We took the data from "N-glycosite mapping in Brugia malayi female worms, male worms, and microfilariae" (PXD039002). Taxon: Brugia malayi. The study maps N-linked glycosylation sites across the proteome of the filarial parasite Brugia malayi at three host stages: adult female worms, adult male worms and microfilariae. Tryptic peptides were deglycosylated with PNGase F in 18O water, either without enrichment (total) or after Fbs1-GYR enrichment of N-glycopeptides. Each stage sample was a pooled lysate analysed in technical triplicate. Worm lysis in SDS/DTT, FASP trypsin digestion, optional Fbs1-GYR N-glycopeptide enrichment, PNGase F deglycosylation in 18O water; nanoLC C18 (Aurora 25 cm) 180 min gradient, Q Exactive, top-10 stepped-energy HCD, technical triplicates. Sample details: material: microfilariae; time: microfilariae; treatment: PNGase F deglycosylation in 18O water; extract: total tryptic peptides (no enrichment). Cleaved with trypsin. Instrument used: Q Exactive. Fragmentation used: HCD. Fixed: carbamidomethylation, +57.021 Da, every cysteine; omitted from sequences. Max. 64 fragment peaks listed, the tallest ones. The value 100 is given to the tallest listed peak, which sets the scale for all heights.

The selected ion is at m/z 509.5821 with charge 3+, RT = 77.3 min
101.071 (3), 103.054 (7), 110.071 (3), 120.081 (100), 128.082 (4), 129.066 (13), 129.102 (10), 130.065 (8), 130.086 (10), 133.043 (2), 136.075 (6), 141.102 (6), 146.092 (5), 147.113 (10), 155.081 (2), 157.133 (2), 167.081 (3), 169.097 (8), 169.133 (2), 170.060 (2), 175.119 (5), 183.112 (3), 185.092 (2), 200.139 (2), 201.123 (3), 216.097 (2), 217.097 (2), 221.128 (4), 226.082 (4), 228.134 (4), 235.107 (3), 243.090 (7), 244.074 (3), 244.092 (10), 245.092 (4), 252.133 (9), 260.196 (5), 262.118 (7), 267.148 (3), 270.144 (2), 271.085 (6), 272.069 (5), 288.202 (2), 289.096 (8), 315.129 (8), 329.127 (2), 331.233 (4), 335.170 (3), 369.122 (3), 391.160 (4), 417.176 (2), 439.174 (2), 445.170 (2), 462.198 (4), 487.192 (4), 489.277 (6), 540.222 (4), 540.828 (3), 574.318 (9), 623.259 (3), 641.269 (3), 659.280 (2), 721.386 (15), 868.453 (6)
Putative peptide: QCPATTFFNEAIK
How sure: almost certain
Theoretical neutral mass: 1525.7235 Da
Precursor error: +0.6 ppm
Matched intensity: 68%
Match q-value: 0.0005
Neutral mass: 1525.724 Da
Assignments: 120.081 is imm. F, 721.386 is y6, 244.092 is internal NE, 129.102 is y1-H2O, 147.113 is y1, 130.086 is y1-NH3, 252.133 is internal PAT-H2O, 574.318 is y5, 289.096 is b2, 315.129 is internal NEA, 169.097 is internal PA, 262.118 is internal FN, 271.085 is b2-H2O, 141.102 is internal PA-CO, 868.453 is y7, 260.196 is y2, 272.069 is b2-NH3, 462.198 is internal FNEA, 226.082 is internal NE-H2O, 331.233 is y3, 391.160 is internal FNE, 540.222 is b5-H2O, 641.269 is b6-H2O, 369.122 is b3-NH3, 101.071 is a1, 439.174 is b4-H2O, 216.097 is internal NE-CO, 133.043 is imm. C(cam), 270.144 is internal PAT, 659.280 is b6, 329.127 is internal CPA